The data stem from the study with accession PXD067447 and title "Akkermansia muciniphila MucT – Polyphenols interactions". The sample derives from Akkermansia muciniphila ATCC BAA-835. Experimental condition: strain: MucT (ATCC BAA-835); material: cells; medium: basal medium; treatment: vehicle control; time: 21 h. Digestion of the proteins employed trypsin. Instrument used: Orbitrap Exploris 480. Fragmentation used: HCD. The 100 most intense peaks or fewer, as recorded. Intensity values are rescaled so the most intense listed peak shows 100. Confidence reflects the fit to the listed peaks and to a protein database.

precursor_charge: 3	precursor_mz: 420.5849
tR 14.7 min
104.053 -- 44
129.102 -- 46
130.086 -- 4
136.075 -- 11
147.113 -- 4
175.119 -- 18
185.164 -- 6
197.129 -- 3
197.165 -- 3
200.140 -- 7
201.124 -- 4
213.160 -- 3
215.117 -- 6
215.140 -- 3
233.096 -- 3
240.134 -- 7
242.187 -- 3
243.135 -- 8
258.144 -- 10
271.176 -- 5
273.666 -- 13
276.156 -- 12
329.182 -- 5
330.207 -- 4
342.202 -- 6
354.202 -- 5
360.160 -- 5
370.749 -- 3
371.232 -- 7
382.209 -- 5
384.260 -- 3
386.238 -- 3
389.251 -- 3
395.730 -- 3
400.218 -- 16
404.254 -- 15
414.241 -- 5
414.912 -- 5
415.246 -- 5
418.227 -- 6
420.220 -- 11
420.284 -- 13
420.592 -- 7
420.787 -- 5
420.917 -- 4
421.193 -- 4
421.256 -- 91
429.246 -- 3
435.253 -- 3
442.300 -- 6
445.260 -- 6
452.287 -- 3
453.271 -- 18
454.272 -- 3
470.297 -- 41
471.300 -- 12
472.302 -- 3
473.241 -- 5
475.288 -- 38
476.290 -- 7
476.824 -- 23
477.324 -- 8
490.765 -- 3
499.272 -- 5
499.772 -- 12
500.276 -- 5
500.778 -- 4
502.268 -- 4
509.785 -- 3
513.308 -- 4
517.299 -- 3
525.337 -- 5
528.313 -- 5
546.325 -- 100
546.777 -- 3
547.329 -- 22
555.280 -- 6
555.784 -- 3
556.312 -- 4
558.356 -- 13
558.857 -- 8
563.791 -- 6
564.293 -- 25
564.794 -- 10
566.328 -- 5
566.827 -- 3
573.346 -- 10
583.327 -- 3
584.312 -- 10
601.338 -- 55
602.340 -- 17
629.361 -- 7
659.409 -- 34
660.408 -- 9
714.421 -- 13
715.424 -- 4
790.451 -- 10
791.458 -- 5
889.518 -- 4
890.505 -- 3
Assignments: y1 = 147.113 | y2 = 276.156 | y3 = 404.254 | y4 = 475.288 | y5 = 546.325 | y5²⁺ = 273.666 | y6 = 659.409 | y6²⁺ = 330.207 | y7 = 790.451 | y7²⁺ = 395.730 | y8 = 889.518 | y8²⁺ = 445.260 | y9²⁺ = 509.785 | y10²⁺ = 566.328 | b2 = 242.187 | b3 = 371.232 | b4 = 470.297 | b5 = 601.338 | b6 = 714.421 | y1-H2O = 129.102 | y1-NH3 = 130.086 | y2-H2O = 258.144 | y3-H2O = 386.238 | y5-H2O = 528.313 | b3-NH3 = 354.202 | b4-H2O = 452.287 | b4-NH3 = 453.271 | b5-H2O = 583.327 | b5-NH3 = 584.312 | a4 = 442.300 | a5 = 573.346 | p-NH3³⁺ = 414.912 | AK internal = 200.140 | LE-CO internal = 215.140 | LE internal = 243.135 | AAK internal = 271.176 | AKE internal = 329.182 | LEV internal = 342.202 | EVM internal = 360.160 | IAAK internal = 384.260 | AAKE internal = 400.218 | LEVM internal = 473.241 | M immonium = 104.053 | p-NH3³⁺ iso1 = 415.246 | b4-NH3 iso1 = 454.272 | b4 iso1 = 471.300 | b4 iso2 = 472.302 | y4 iso1 = 476.290 | y5 iso1 = 547.329 | y10²⁺ iso1 = 566.827 | b5 iso1 = 602.340 | y6 iso1 = 660.408 | b6 iso1 = 715.424 | y7 iso1 = 791.458
Best hit: KLEVMIAAKEK
ID confidence: 99%
Alternative assignments: nothing close
Monoisotopic mass: 1258.7319 Da; Error: +0.8 ppm; Source protein: Uncharacterized protein (Amuc_1473, B2UL22); Protein positions: 211-221; Stretches of unproven order: none